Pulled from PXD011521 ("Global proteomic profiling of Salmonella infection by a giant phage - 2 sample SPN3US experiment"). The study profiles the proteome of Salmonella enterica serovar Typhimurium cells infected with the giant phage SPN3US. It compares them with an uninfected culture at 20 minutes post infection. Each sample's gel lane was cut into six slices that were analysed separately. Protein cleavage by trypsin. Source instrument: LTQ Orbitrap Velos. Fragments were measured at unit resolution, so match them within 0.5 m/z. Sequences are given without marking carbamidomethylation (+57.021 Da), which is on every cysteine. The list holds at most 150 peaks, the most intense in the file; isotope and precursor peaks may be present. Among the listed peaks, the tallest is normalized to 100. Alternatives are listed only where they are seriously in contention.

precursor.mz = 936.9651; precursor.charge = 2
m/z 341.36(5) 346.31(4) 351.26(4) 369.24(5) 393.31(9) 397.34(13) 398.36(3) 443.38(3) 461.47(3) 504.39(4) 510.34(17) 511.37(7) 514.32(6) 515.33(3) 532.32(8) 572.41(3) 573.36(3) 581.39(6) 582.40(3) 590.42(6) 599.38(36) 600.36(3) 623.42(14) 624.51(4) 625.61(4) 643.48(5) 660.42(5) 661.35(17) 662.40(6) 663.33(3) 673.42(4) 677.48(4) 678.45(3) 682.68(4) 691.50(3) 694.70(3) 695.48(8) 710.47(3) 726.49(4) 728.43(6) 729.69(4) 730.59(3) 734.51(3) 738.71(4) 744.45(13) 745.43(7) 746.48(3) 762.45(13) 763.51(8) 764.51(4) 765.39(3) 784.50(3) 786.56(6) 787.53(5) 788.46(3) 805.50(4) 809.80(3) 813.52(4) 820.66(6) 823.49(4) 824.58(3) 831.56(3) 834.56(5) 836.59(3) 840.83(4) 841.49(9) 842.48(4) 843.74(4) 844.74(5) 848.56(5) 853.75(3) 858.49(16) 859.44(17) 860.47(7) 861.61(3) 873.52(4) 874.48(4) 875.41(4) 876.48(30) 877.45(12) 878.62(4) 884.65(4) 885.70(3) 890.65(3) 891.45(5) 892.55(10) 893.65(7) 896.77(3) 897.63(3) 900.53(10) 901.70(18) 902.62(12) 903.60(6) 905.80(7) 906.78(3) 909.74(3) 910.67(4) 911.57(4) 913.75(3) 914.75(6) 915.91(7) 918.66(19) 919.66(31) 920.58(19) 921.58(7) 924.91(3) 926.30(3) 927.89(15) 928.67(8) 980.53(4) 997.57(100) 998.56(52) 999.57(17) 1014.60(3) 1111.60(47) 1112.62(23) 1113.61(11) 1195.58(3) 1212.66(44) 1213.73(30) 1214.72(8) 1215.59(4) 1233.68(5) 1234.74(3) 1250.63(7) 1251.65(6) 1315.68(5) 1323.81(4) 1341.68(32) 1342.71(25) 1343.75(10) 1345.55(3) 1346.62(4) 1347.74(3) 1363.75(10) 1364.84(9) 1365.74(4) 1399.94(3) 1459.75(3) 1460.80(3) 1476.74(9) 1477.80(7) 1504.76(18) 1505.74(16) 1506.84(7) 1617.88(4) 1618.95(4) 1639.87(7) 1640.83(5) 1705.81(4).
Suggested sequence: APSLYQ[Deamidated]TNPNYILYSK
Est. probability: 0.80
Other possibilities: APSLYQ[Deamidated]TNPNYLLYSK (prob. 0.20)
The sequence fits with Ile and with Leu.
Observed mass: 1871.916 Da
Assigned peaks under the best match: b4-H2O = 351.26, b4 = 369.24, y3 = 397.34, y3 isotope = 398.36, a5 = 504.39, y4 = 510.34, y4 isotope = 511.37, b5-H2O = 514.32, b5 = 532.32, y5 = 623.42, y5 isotope = 624.51, b6 = 661.35, b6 isotope = 662.40, b7-H2O = 744.45, b7 = 762.45, b7 isotope = 763.51, y6 = 786.56, b8-H2O = 858.49, b8-NH3 = 859.44, b8-NH3 isotope = 860.47, b8 = 876.48, b8 isotope = 877.45, y15-H2O 2+ = 892.55, y7 = 900.53, y15 2+ = 901.70, precursor-H2O 2+ = 927.89, y8-NH3 = 980.53, y8 = 997.57, y8 isotope = 998.56, y9 = 1111.60, y9 isotope = 1112.62, y10 = 1212.66, y10 isotope = 1213.73, b11 = 1250.63, b11 isotope = 1251.65, y11 = 1341.68, y11 isotope = 1342.71, b12-NH3 = 1346.62, b12-NH3 isotope = 1347.74, b12 = 1363.75, b12 isotope = 1364.84, b13-NH3 = 1459.75, b13-NH3 isotope = 1460.80, b13 = 1476.74, b13 isotope = 1477.80, y12 = 1504.76, y12 isotope = 1505.74, y13 = 1617.88, y13 isotope = 1618.95, b14 = 1639.87, b14 isotope = 1640.83